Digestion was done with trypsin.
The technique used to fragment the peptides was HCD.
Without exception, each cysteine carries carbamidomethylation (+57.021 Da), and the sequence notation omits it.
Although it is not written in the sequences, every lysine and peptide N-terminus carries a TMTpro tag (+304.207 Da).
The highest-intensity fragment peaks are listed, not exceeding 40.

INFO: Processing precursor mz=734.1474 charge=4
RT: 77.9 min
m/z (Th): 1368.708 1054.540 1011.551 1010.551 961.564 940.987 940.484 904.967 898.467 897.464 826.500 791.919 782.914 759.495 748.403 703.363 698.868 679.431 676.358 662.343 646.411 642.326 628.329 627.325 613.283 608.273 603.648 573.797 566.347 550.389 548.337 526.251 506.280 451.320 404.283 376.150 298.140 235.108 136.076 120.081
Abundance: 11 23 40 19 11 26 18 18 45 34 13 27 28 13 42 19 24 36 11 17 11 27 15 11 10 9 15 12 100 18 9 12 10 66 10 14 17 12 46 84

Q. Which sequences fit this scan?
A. FVHSENQHLVSPEALDFLDK
P(correct): 0.98

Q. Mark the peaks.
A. 566.347 (y2), 120.081 (immonium F), 451.320 (y1), 748.403 (b10(2+)), 679.431 (y3), 782.914 (b11-H2O(2+)), 642.326 (b8(2+)), 791.919 (b11(2+)), 940.987 (b14(2+) isotope), 698.868 (b9(2+)), 1054.540 (b16(2+)), 703.363 (b16(3+)), 904.967 (b13(2+)), 940.484 (b14(2+)), 298.140 (int(PEA)), 603.648 (b13(3+)), 826.500 (y4), 526.251 (int(PEALD)), 573.797 (b7(2+)), 627.325 (b14(3+)), 548.337 (y2-H2O)